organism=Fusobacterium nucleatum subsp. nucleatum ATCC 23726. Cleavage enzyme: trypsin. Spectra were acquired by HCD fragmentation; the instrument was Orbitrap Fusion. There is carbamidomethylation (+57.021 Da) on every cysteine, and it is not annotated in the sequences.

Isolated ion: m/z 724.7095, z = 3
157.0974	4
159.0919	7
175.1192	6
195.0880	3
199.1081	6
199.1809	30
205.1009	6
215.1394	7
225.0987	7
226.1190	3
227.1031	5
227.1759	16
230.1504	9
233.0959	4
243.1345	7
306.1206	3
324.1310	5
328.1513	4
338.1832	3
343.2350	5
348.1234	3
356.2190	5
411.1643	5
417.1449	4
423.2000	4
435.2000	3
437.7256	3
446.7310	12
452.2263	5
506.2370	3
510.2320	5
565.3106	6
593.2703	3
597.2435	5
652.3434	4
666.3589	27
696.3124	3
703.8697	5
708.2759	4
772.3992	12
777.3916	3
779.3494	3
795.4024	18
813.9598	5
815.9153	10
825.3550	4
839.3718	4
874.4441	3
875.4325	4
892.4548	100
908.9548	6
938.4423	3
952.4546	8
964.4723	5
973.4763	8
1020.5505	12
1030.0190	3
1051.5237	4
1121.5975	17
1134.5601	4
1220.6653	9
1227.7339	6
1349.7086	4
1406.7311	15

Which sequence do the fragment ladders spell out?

With a charge of 3+, the precursor at m/z 724.7095 amounts to 2171.107 Da as a neutral molecule.

y series (read from the C-terminus; start 19.018, water plus a proton):
y1 175.1192: +156.1014 = R
y2 338.1832: +163.0640 = Y
y3 452.2263: +114.0431 = N
y4 565.3106: +113.0843 = L/I
y5 666.3589: +101.0483 = T
y6 795.4024: +129.0435 = E
y7 892.4548: +97.0524 = P
y8 1020.5505: +128.0957 = K
y9 1121.5975: +101.0470 = T
y10 1220.6653: +99.0678 = V
y11 1349.7086: +129.0433 = E
y12 1406.7311: +57.0225 = G
Last y -> MH+ (whole peptide): 765.38 = a stretch of undetermined residues

b series (read from the N-terminus; start 1.007, a proton):
b2 227.1759: +226.1686 = perhaps L/I + L/I
b3 356.2190: +129.0431 = E
b(n) 952.4546: +596.2356 = a stretch of undetermined residues
b(n) 1051.5237: +99.0691 = V

Joining the ladders at b 356.2190 and y 1406.7311: 410.17 = a stretch of undetermined residues

From these steps alone: <226.1686>E<410.17>GEVTKPETLNYR. L is written for L/I.

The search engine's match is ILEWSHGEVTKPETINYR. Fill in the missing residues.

- IL: calculated 226.168, observed 226.1686
- WSH: calculated 410.170, observed 410.17
Calculated mass 2171.101 Da; observed 2171.107 Da.

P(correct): 99%
Peaks accounted for: {"y1": 175.12, "y2": 338.18, "y3": 452.23, "y4": 565.31, "y5": 666.36, "y6": 795.40, "y7": 892.45, "y7++": 446.73, "y8": 1020.55, "y9": 1121.60, "y10": 1220.67, "y11": 1349.71, "y12": 1406.73, "y12++": 703.87, "y13++": 772.40, "y14++": 815.92, "y15++": 908.95, "y16++": 973.48, "y17++": 1030.02, "b2": 227.18, "b3": 356.22, "b8": 952.45, "b9": 1051.52, "y3-NH3": 435.20, "y6-H2O": 777.39, "y7-H2O": 874.44, "y7-NH3": 875.43, "y7-H2O++": 437.73, "y16-H2O++": 964.47, "b10-H2O": 1134.56, "a2": 199.18, "int. HG": 195.09, "int. PE-CO": 199.11, "int. TI": 215.14, "int. SH": 225.10, "int. PE": 227.10, "int. TK": 230.15, "int. LE": 243.13, "int. HGE-H2O": 306.12, "int. HGE": 324.13, "int. PET": 328.15, "int. SHGE": 411.16, "int. HGEV": 423.20, "W immonium": 159.09}